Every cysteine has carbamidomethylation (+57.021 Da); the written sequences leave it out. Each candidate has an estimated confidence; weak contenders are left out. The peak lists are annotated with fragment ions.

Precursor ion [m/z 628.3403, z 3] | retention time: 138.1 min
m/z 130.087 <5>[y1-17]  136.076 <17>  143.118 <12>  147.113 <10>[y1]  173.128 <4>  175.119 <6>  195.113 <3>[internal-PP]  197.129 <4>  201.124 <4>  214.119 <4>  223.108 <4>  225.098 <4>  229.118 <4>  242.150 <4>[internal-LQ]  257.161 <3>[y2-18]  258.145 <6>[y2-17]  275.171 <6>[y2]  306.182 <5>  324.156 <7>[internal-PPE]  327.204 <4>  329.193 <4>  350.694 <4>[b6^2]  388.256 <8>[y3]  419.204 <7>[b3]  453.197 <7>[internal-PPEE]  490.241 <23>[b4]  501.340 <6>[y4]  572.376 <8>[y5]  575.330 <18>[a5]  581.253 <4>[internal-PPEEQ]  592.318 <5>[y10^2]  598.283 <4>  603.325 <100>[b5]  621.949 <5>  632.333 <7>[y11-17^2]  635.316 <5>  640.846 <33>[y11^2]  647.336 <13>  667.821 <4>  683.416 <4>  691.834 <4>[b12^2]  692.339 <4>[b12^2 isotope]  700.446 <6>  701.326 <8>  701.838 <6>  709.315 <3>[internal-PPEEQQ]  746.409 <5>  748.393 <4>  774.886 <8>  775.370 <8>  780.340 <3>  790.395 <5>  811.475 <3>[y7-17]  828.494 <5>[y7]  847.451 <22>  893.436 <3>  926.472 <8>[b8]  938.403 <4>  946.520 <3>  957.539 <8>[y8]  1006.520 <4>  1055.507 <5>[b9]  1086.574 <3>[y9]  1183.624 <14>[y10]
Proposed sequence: RFDALPPEEQQALLQK - confident, 99%
PTMs: none
Precursor error: +2.2 ppm
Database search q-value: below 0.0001
Order not fixed by the main ion series: R1-D3

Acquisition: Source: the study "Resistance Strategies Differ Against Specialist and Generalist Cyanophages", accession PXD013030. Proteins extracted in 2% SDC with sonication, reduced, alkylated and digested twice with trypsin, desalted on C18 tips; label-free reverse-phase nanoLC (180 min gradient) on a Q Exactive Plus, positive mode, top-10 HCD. Conditions of this sample: organism: Synechococcus; treatment: cyanophage infection. The protein sample was treated with trypsin for digestion. The experiment used HCD for fragmentation.